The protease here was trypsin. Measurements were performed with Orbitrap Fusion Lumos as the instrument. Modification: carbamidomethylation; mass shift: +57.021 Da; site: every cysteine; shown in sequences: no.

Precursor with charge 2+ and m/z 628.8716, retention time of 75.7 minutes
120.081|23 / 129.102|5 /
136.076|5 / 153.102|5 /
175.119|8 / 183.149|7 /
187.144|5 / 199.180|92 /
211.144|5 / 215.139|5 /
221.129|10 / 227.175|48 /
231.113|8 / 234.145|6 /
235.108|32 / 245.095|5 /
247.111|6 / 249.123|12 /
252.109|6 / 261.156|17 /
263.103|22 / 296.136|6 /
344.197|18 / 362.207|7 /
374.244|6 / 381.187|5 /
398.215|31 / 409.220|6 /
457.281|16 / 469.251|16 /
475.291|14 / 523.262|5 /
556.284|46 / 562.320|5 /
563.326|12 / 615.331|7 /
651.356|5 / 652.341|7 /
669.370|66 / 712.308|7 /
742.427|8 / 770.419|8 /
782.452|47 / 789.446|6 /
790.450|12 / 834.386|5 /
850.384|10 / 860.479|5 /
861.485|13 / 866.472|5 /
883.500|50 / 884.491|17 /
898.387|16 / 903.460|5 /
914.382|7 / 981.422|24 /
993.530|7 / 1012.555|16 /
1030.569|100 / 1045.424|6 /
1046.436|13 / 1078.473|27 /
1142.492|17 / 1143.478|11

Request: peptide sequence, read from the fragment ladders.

For the precursor at m/z 628.8716 in charge state 2+, the neutral mass is 1255.729 Da.

y ions, from the C-terminus, starting at water plus a proton (19.018):
y2 261.156: +242.138 = a gap consistent with E + L/I, or K + N
y3 398.215: +137.059 = H
y4 469.251: +71.036 = A
y5 556.284: +87.033 = S
y6 669.370: +113.086 = L/I
y7 782.452: +113.082 = L/I
y8 883.500: +101.048 = T
y9 1030.569: +147.069 = F
Between the last y ion and the whole peptide (MH+): 226.17 = a gap consistent with L/I + L/I

b ladder as read from the N-terminus, with a proton (1.007) as the base:
b2 227.175: +226.168 = a gap consistent with L/I + L/I
b3 374.244: +147.069 = F
b4 475.291: +101.047 = T

What the steps support is [226.168 Da]FTLLSAH[242.138 Da]; they leave the rest open. I and L are not distinguished.

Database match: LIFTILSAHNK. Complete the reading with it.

226.168: LI, 226.168 by calculation
242.138: NK, 242.138 by calculation
Its calculated mass is 1255.729 Da, and the precursor gives 1255.729.

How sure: 99%
Identified fragments: {"120.08": "imm. F", "129.10": "y1-18", "187.14": "TI-28 internal", "199.18": "a2", "215.14": "TI internal", "221.13": "FT-28 internal", "227.18": "b2", "231.11": "FT-18 internal", "249.12": "FT internal", "252.11": "HN internal", "261.16": "y2", "296.14": "SAH internal", "344.20": "IFT-18 internal", "362.21": "IFT internal", "374.24": "b3", "381.19": "y3-17", "398.22": "y3", "409.22": "LSAH internal", "457.28": "b4-18", "469.25": "y4", "475.29": "b4", "556.28": "y5", "563.33": "y10-18^2", "651.36": "y6-18", "652.34": "y6-17", "669.37": "y6", "782.45": "y7", "866.47": "y8-17", "883.50": "y8", "1012.56": "y9-18", "1030.57": "y9"}